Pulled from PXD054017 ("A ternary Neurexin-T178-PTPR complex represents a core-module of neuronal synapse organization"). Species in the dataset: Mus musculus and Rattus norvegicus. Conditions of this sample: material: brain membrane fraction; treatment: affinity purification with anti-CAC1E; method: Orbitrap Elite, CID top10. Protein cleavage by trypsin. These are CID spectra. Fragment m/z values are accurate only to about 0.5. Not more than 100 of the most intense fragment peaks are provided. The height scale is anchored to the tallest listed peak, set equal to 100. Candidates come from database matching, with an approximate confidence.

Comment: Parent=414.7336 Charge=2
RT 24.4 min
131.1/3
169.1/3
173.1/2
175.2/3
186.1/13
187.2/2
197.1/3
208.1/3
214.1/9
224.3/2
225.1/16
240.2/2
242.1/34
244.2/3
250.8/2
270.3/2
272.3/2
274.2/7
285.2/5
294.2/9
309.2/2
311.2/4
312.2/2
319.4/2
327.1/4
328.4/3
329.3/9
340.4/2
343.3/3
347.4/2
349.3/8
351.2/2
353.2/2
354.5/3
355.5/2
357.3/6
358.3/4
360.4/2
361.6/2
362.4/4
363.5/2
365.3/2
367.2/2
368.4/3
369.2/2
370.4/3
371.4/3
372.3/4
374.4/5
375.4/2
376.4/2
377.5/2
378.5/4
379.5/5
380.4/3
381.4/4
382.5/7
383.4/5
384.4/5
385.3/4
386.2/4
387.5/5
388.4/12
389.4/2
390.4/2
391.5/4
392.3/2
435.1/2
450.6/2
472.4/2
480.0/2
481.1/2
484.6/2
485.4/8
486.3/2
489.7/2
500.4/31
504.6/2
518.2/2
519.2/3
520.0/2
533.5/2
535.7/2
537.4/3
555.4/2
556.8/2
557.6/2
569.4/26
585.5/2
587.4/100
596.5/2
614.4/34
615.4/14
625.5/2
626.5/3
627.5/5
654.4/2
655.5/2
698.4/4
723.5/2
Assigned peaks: {"y(1) +R": 175.2, "y(2) +V": 274.2, "y(4) +PE": 500.4, "y(5) +S": 587.4, "y(5)^2": 294.2, "b(2) +LQ": 242.1, "b(3) +S": 329.3, "y(5)-H2O": 569.4, "y(6)-NH3": 698.4, "b(2)-NH3": 225.1, "b(3)-H2O": 311.2, "b(5)-H2O": 537.4, "a(2)": 214.1}
Top candidate: LQSPEVR
Posterior probability: 65%
Precursor neutral mass: 827.453 Da